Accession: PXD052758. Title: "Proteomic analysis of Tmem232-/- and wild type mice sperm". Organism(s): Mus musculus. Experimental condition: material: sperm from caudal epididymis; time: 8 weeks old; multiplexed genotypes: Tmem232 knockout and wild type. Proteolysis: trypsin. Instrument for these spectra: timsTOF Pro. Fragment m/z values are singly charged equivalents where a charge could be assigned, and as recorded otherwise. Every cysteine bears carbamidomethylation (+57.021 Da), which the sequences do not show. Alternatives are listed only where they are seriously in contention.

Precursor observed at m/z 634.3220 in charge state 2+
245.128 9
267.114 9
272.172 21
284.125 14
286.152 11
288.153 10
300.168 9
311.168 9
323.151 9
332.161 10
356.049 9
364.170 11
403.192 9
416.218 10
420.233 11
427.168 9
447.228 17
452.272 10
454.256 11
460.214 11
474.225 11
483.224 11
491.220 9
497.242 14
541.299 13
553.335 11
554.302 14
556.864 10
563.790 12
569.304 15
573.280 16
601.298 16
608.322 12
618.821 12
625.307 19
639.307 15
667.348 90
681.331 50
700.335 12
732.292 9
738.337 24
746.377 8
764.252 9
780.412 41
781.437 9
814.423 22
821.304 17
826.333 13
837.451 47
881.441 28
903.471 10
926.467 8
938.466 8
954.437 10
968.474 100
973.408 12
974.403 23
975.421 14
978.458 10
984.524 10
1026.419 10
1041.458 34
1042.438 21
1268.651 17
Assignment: WLSTVYAGTNR [99%]
Modified residues: none
Calculated monoisotopic mass: 1266.6357 Da
Error: -4.9 ppm
Matched intensity: 24%
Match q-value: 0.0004
Protein: Probable carboxypeptidase X1 (Cpxm1, Q9Z100)
Position in protein: 520-530
Residues the ladder does not order: W1-L2, T4-V5, Y6-A7, G8-R11
Interpreted peaks:
m/z 968.47: y9
m/z 681.33: y6
m/z 881.44: y8
m/z 272.17: a2
m/z 447.23: y4
m/z 569.30: b5-H2O
m/z 332.16: y6-H2O++
m/z 288.15: internal STV
m/z 300.17: b2